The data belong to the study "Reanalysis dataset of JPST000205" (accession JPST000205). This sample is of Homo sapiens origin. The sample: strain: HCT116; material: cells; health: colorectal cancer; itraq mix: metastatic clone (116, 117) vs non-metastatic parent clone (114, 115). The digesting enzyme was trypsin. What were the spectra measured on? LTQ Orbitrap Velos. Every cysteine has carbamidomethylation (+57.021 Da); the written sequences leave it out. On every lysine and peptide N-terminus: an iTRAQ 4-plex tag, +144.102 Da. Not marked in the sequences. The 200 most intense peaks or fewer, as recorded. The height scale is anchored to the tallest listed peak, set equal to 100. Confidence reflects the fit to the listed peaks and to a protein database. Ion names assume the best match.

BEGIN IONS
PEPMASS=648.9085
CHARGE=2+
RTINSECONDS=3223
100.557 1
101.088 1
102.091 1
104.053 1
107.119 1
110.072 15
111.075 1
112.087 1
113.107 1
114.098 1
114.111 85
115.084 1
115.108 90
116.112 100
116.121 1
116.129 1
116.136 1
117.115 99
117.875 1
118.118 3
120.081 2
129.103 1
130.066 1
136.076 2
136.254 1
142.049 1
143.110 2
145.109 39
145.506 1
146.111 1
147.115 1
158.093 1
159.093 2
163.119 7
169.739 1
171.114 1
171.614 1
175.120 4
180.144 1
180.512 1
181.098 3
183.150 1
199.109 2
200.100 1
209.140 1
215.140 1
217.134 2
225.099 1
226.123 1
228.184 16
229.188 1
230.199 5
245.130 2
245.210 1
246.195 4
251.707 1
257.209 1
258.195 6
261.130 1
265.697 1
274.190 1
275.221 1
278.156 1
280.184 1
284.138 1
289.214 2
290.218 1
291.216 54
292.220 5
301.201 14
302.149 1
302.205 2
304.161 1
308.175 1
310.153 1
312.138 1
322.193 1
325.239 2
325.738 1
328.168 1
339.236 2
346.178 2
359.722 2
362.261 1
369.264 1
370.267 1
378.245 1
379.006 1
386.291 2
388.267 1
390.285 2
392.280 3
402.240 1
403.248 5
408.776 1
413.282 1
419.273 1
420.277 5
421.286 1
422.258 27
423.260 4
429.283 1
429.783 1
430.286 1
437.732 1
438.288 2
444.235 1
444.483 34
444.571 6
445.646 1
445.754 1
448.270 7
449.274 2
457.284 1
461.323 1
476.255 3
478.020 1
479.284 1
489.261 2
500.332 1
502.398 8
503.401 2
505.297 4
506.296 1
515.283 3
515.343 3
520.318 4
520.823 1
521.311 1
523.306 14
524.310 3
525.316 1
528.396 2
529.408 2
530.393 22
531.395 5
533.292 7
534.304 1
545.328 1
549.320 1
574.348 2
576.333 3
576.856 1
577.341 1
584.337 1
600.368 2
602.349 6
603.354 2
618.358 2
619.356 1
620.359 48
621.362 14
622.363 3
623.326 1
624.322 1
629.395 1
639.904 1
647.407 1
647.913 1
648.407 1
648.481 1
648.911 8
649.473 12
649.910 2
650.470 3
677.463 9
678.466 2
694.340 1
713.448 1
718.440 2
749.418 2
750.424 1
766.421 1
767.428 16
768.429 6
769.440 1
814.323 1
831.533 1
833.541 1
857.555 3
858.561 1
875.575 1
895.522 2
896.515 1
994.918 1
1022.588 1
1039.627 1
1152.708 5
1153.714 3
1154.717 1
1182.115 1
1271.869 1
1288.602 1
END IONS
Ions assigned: 291.216 [y1], 422.258 [y2], 523.306 [y3], 620.359 [y4], 767.428 [y5], 1039.627 [y6], 520.318 [y6 2+], 258.195 [b1], 530.393 [b2], 677.463 [b3], 438.288 [b5 2+], 274.190 [y1-NH3], 505.297 [y3-H2O], 602.349 [y4-H2O], 749.418 [y5-H2O], 857.555 [b5-H2O], 429.283 [b5-H2O 2+], 230.199 [a1], 502.398 [a2], 639.904 [parent-H2O 2+], 648.911 [parent 2+], 171.114 [internal PT-CO], 181.098 [internal PT-H2O], 199.109 [internal PT], 217.134 [internal FP-CO], 245.130 [internal FP], 328.168 [internal FPT-H2O], 346.178 [internal FPT], 392.280 [internal KF-CO], 420.277 [internal KF], 104.053 [imm(M)], 120.081 [imm(F)], 145.109 [whole tag], 114.111 [tag reporter], 115.108 [tag reporter], 116.112 [tag reporter], 116.121 [tag reporter], 117.115 [tag reporter], 118.118 [tag reporter isotope], 146.111 [whole tag isotope], 292.220 [y1 isotope], 421.286 [internal KF isotope], 423.260 [y2 isotope], 429.783 [b5-H2O 2+ isotope], 430.286 [b5-H2O 2+ 2nd isotope], 503.401 [a2 isotope], 506.296 [y3-H2O isotope], 520.823 [y6 2+ isotope], 524.310 [y3 isotope], 525.316 [y3 2nd isotope], 531.395 [b2 isotope], 603.354 [y4-H2O isotope], 621.362 [y4 isotope], 622.363 [y4 2nd isotope], 678.466 [b3 isotope], 750.424 [y5-H2O isotope], 768.429 [y5 isotope], 769.440 [y5 2nd isotope], 858.561 [b5-H2O isotope]
Rank 1: IKFPTMK (prob. 99%)
Molecular formula: C53[13C]9H105N12[15N]3O12S
Explained intensity: 74%
Cleavages seen: 6 of 6
Protein match: Neuroblast differentiation-associated protein AHNAK (AHNAK, Q09666)
Location: 304-310
Organism: Homo sapiens
Measured neutral mass: 1295.802 Da
Order not shown by the fragments: none